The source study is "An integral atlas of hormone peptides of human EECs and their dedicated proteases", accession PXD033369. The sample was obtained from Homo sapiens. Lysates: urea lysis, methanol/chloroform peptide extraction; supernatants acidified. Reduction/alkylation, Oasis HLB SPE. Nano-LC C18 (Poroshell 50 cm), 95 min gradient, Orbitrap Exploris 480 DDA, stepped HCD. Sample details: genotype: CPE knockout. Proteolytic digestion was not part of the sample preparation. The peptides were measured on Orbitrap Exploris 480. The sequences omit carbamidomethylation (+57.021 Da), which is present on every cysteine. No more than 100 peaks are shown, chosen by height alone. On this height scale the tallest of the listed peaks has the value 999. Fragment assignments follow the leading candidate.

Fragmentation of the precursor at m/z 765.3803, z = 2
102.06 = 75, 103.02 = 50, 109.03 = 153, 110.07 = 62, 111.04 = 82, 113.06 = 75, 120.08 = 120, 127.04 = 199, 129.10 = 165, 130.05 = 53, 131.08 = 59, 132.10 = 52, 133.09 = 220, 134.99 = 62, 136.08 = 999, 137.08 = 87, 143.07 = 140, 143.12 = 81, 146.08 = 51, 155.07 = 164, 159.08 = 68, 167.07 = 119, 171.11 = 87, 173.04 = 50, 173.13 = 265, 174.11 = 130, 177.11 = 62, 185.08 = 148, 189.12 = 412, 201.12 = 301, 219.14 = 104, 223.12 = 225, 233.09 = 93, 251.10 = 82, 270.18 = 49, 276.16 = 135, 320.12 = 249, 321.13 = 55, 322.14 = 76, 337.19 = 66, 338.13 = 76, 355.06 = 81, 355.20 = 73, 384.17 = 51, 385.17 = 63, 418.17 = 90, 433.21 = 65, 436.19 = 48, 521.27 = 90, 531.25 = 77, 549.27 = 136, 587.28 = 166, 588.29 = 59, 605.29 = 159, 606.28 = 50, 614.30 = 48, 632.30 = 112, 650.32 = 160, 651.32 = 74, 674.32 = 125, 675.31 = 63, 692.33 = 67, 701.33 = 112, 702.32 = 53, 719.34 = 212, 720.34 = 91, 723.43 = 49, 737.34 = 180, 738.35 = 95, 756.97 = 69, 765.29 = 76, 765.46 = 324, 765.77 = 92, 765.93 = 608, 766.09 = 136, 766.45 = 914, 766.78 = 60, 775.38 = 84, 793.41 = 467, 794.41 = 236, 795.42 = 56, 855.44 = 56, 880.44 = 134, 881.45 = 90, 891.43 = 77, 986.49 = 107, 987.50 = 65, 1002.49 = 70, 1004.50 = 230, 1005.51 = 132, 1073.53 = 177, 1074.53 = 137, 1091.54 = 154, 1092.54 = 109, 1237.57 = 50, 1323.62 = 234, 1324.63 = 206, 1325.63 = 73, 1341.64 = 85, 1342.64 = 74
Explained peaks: 136.08 is Imm-Y; 793.41 is y(8); 189.12 is y(2); 201.12 is internal LS; 173.13 is internal LS-CO; 320.12 is internal SYS-H2O; 794.41 is y(8) isotope; 1323.62 is b(14)-H2O; 1004.50 is b(11); 719.34 is b(8)-H2O; 1324.63 is b(14)-H2O isotope; 737.34 is b(8); 1073.53 is b(12)-H2O; 650.32 is b(7); 605.29 is internal PGLSYS; 1091.54 is b(12); 1074.53 is b(12)-H2O isotope; 549.27 is b(6); 276.16 is y(3); 880.44 is y(9); 1005.51 is b(11) isotope; 632.30 is b(7)-H2O; 1092.54 is b(12) isotope; 986.49 is b(11)-H2O; 738.35 is b(8) isotope; 233.09 is internal SY-H2O; 720.34 is b(8)-H2O isotope; 881.45 is y(9) isotope; 521.27 is a(6); 418.17 is b(5)-H2O; 137.08 is Imm-Y isotope; 171.11 is y(2)-H2O; 1341.64 is b(14); 251.10 is internal SY; 531.25 is b(6)-H2O; 891.43 is b(10); 338.13 is internal SYS; 322.14 is b(3); 651.32 is b(7) isotope; 1342.64 is b(14) isotope; 1325.63 is b(14)-H2O 2nd isotope; 355.20 is internal SPGL; 159.08 is b(2); 987.50 is b(11)-H2O isotope; 131.08 is a(2); 795.42 is y(8) 2nd isotope; 321.13 is internal SYS-H2O isotope; 436.19 is b(5)
Proposed sequence: SAYGGLTSPGLSYSLG
Estimated confidence: 99%
Calculated monoisotopic mass: 1528.7409 Da
Precursor mass error: +3.3 ppm
Bond coverage: 11 of 15
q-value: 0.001
Source protein: Keratin, type II cytoskeletal 8 (KRT8, P05787)
Location: 425-440
Taxon: Homo sapiens
Observed mass: 1528.746 Da
Stretches of unproven order: S1-A2, P9-G10, L15-G16